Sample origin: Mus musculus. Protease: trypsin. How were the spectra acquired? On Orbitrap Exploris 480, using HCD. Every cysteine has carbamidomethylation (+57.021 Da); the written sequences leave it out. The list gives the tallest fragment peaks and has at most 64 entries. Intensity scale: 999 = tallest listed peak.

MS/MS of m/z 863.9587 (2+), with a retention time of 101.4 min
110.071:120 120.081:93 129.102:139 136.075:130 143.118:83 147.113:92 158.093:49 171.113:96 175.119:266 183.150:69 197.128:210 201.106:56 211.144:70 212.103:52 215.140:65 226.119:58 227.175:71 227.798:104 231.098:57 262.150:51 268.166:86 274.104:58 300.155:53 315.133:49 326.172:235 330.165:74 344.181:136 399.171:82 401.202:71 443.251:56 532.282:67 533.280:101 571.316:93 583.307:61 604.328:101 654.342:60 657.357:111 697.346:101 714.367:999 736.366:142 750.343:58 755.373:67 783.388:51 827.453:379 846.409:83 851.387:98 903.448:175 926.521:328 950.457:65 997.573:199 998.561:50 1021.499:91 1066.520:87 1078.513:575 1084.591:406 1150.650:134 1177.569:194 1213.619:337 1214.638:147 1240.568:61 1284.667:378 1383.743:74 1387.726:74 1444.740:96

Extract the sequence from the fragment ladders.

Neutral mass 1725.903 Da (precursor m/z 863.9587, 2+).

With water plus a proton (19.018) as the starting point, the y ladder from the C-terminus reads:
y1 175.119: +156.101 = R
y? 714.367: +539.248 = an unresolved gap
y? 827.453: +113.086 = L/I
y? 926.521: +99.068 = V
y? 997.573: +71.052 = A
y? 1084.591: +87.018 = S
y? 1213.619: +129.028 = E
y? 1284.667: +71.048 = A
y? 1383.743: +99.076 = V
From the last y ion to the intact peptide (MH+): 343.17 = an unresolved gap

b series read N-terminus first; origin at a proton (1.007):
b2 215.140: +214.133 = a gap, perhaps L/I + T
b3 344.181: +129.041 = E
b4 443.251: +99.070 = V

Together the steps give <214.133>EVAESAVL<539.248>R, with each open stretch written as its mass. I and L are not distinguished.

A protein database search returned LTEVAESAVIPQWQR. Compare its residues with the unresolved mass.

LT accounts for the 214.133 gap (calc. 214.132).
PQWQ accounts for the 539.248 gap (calc. 539.249).
Peptide mass: 1725.905 Da (calculated).

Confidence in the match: confident
Fragment matches:
143.118  int(VA-CO)
158.093  y1-NH3
171.113  int(VA)
175.119  y1
183.150  int(IP-CO)
197.128  b2-H2O
211.144  int(IP)
215.140  b2
226.119  int(PQ)
231.098  int(TE)
300.155  int(EVA)
326.172  b3-H2O
330.165  int(TEV)
344.181  b3
401.202  int(TEVA)
443.251  b4
697.346  y5-NH3
714.367  y5
783.388  b8-H2O
827.453  y6
926.521  y7
997.573  y8
1084.591  y9
1213.619  y10
1284.667  y11
1383.743  y12